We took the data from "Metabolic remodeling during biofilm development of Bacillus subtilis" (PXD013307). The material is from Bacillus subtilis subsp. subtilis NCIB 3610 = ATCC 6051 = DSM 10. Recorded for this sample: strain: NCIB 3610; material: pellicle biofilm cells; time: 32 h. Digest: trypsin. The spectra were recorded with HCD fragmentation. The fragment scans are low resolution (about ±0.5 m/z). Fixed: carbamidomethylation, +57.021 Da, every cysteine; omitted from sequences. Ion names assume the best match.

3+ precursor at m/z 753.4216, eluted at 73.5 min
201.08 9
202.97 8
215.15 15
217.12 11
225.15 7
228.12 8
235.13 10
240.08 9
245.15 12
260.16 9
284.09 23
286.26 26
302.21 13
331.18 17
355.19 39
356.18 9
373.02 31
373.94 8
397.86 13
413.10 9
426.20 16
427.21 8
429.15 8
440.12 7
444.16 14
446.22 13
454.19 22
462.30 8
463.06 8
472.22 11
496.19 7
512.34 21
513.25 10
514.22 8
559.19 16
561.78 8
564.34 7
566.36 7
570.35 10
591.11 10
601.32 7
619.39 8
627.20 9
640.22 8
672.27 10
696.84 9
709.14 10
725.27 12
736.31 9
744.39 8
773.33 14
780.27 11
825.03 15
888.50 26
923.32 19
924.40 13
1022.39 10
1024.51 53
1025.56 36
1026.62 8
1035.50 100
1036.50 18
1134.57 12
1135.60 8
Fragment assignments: y6 = 780.27 | y8 +PF = 1024.51 | y14^2 = 825.03 | b7 = 725.27 | b9 +VV = 923.32 | b9^2 = 462.30 | b11^2 +VV = 561.78 | b9 iso1 = 924.40 | y8 iso1 = 1025.56
Assignment: VPNADIDVVVVIPFYEVLTR - high
Precursor error: +3.2 ppm
Matched intensity: 19%
Cleavages seen: 6 of 19
Protein match: Homoserine kinase (thrB, P04948)
Neutral mass: 2257.243 Da
Stretches of unproven order: V1-I6, P13-F14, Y15-R20